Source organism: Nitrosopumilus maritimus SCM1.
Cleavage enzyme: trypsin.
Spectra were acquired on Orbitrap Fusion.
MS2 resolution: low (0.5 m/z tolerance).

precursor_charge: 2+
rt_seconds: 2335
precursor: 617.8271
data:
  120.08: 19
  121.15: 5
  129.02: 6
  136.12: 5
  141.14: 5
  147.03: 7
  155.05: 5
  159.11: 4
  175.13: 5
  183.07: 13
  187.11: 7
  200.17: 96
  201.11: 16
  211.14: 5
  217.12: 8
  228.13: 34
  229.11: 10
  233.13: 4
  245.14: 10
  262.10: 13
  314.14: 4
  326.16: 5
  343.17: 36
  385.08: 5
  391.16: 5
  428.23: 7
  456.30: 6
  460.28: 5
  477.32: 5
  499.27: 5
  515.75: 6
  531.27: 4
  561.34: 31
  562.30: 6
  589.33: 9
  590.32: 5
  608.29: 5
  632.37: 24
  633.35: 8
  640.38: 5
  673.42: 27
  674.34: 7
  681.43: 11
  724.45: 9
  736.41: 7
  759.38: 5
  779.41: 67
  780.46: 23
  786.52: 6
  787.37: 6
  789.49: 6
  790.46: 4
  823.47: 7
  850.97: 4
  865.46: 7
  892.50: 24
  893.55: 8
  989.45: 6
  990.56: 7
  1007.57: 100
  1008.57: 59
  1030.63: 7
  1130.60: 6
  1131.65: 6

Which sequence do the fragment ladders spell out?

For precursor m/z 617.8271 and charge 2+: neutral mass 1233.640 Da.

The y ions, taken from the C-terminus, build up from water plus a proton (19.018):
y1 175.13: +156.11 = R
y2 262.10: +86.97 = S
y3 391.16: +129.06 = E
y5 561.34: +170.18 = a gap that may be A + V, or G + L/I (this step gives no order)
y6 632.37: +71.03 = A
y7 779.41: +147.04 = F
y8 892.50: +113.09 = L/I
y9 1007.57: +115.07 = D
The last y ion falls 227.08 short of MH+, which corresponds to a gap that may be A + R, or K/Q + V, or L/I + N (this step gives no order)

Series: b; read from: N-terminus; start: a proton (1.007):
b2 228.13: +227.12 = a gap that may be A + R, or K/Q + V, or L/I + N (this step gives no order)
b3 343.17: +115.04 = D
b4 456.30: +113.13 = L/I
b6 674.34: +218.04 = a gap that may be A + F, or A + M(+15.99), or M + S (this step gives no order)

The steps fix [gap 227.12]DLFA[gap 170.18]ESR, where a mass stands for residues that they leave open. Any L could be I.

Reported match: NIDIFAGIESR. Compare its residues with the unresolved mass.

227.12: NI, 227.127 by calculation
170.18: GI, 170.106 by calculation
The whole peptide comes to 1233.635 Da, against 1233.640 measured.

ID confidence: firm
Peak identities: 1007.57 is y9, 200.17 is a2, 779.41 is y7, 1008.57 is y9 13C, 343.17 is b3, 228.13 is b2, 561.34 is y5, 632.37 is y6, 892.50 is y8, 780.46 is y7 13C, 120.08 is immonium F, 262.10 is y2, 245.14 is y2-NH3, 893.55 is y8 13C, 633.35 is y6 13C, 674.34 is b6, 990.56 is y9-NH3, 428.23 is a4, 562.30 is y5 13C, 989.45 is y9-H2O, 456.30 is b4, 175.13 is y1, 211.14 is b2-NH3, 326.16 is b3-NH3, 391.16 is y3